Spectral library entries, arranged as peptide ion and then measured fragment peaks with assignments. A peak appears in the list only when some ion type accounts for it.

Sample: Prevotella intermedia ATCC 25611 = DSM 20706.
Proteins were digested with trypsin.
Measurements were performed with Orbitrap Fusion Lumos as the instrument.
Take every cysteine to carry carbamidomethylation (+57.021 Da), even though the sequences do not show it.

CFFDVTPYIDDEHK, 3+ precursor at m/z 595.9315
110.071[15.62] = imm(H)
120.081[20.74] = imm(F)
133.043[12.67] = a1
136.076[16.27] = imm(Y)
147.113[7.12] = y1
201.124[6.25] = VT internal
215.103[5.77] = DV internal
233.129[37.35] = PY-CO internal
239.114[6.17] = EH-CO internal
261.124[23.12] = PY internal
263.103[16.41] = FD internal
266.161[10.01] = y2-H2O
267.109[5.68] = EH internal
280.112[81.79] = a2
284.172[28.42] = y2
308.107[38.55] = b2
316.151[6.36] = DVT internal
362.172[10.72] = FDV internal
395.204[9.86] = y3-H2O
410.172[11.47] = FFD internal
413.215[15.16] = y3
455.176[16.91] = b3
463.219[9.58] = FDVT internal
489.235[6.49] = PYID internal
497.164[6.88] = DDEH internal
508.739[45.19] = y8(2+)
528.242[22.07] = y4
552.192[7.89] = b4-H2O
559.263[8.46] = y9(2+)
570.203[62.35] = b4
604.263[6.26] = PYIDD internal
625.256[10.49] = y5-H2O
641.276[12.74] = a5
643.269[52.98] = y5
669.271[17.98] = b5
733.305[6.53] = PYIDDE internal
738.343[10.21] = y6-H2O
752.308[16.22] = b6-H2O
756.354[73.49] = y6
770.319[11.47] = b6
901.406[7.14] = y7-H2O
919.416[48.51] = y7
998.458[11.07] = y8-H2O
1016.469[100.00] = y8
1117.518[10.72] = y9
How sure: 99%